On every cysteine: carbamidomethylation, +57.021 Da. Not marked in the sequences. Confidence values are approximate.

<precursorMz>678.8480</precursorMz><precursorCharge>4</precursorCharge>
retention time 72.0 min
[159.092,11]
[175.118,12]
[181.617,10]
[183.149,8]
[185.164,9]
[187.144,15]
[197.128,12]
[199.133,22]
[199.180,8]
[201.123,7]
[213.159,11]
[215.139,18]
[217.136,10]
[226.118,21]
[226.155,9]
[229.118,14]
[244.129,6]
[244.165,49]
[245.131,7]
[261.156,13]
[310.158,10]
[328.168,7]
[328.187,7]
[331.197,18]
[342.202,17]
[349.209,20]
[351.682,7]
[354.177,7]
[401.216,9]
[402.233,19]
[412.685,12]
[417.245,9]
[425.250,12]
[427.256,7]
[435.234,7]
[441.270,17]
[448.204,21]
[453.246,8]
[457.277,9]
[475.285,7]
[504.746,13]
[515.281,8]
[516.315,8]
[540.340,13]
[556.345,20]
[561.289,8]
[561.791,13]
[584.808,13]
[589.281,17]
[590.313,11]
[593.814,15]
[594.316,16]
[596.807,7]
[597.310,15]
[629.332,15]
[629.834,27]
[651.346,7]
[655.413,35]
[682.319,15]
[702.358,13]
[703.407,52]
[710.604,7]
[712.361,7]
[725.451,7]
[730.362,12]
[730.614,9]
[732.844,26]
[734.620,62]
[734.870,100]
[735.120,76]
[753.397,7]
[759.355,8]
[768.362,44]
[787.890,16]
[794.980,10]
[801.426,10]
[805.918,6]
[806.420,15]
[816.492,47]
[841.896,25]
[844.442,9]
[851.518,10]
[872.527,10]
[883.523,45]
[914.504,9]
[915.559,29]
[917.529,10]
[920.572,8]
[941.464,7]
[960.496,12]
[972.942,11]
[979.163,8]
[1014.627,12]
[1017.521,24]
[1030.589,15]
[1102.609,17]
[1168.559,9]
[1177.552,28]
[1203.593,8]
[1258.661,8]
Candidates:
  ASGKLVVLDFFATWCGPCKMISPK | 99%
Modifications: only the fixed ones
Formula: C124H194N30O32S3
Calculated monoisotopic mass: 2711.3638 Da
Bond coverage: 14 of 23
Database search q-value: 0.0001
Protein match: Thioredoxin-2 (Trx2, Q9V429)
Organism: Drosophila melanogaster
Neutral mass: 2711.363 Da
Residues whose order the peaks leave open: A1-L5, P17-I21, P23-K24
Fragment annotation: 244.165 (y2); 883.523 (b9); 768.362 (y13(2+)); 655.413 (b7); 1177.552 (y10); 732.844 (y12(2+)); 841.896 (y14(2+)); 1017.521 (y9); 556.345 (b6); 331.197 (y3); 589.281 (y10(2+)); 1030.589 (b10); 682.319 (y11(2+)); 960.496 (y8); 159.092 (W immonium); 972.942 (y16(2+)); 457.277 (b5); 226.155 (y2-18); 759.355 (y13-18(2+)); 328.187 (internal VLD); 427.256 (y4-17)

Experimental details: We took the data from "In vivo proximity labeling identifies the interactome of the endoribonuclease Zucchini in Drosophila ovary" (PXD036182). Taxonomy: Drosophila melanogaster. Ovaries lysed in SDS, acetone precipitated, urea denatured, reduced, alkylated, trypsin digested; biotinylated peptides enriched on streptavidin beads and eluted with acetonitrile/TFA; label-free LC-MS/MS on Orbitrap Eclipse. The sample: material: ovary; genotype: transgenic Zucchini-TurboID; treatment: bait: Zucchini-TurboID; extract: streptavidin-enriched biotinylated peptides. The proteins were cleaved with trypsin. Instrument used: Orbitrap Eclipse. Fragmentation used: HCD.